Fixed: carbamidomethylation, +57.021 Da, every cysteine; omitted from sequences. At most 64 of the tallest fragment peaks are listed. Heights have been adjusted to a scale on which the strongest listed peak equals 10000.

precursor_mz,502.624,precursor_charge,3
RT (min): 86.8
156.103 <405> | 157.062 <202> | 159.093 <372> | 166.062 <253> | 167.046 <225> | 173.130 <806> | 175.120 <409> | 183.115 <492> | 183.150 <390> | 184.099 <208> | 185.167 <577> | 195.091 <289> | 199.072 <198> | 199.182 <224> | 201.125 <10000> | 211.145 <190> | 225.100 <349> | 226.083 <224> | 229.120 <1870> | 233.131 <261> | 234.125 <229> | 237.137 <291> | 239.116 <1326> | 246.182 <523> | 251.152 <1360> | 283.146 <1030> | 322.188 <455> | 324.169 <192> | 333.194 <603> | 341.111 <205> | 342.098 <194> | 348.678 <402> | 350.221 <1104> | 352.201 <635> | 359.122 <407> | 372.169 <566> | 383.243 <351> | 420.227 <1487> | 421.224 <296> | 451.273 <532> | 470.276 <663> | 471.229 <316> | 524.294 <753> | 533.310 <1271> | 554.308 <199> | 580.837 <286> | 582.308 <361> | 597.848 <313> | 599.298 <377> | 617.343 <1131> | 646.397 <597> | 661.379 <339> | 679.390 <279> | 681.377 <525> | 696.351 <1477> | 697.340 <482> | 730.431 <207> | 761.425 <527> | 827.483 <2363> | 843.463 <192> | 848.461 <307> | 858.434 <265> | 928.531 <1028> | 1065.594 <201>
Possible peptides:
1. DLVLHTPIFSHVK, probability 99%
Modifications: none | Chemical formula: C71H112N18O18 | Precursor neutral mass: 1504.850 Da
Fragment ions:
246.182  y2+
383.243  y3+
470.276  y4+
617.343  y5+
730.431  y6+
827.483  y7+
928.531  y8+
1065.594  y9+
229.120  b2+
524.294  y9-H2O++
580.837  y10-H2O++
201.125  a2+
183.150  int. PI-CO
211.145  int. PI
225.100  int. SH
237.137  int. HV
239.116  int. HT
251.152  int. LH
324.169  int. SHV
350.221  int. VLH
352.201  int. LHT
372.169  int. FSH
451.273  int. VLHT
582.308  int. PIFSH
681.377  int. PIFSHV

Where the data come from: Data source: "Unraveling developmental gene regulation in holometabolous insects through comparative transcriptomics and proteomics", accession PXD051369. The specimen is from Bombyx mori. Experimental condition: material: whole animal; time: egg, freshly laid (white); stage: egg. Enzymatic digestion was performed using trypsin. Which instrument and fragmentation? Orbitrap Exploris 480 and HCD.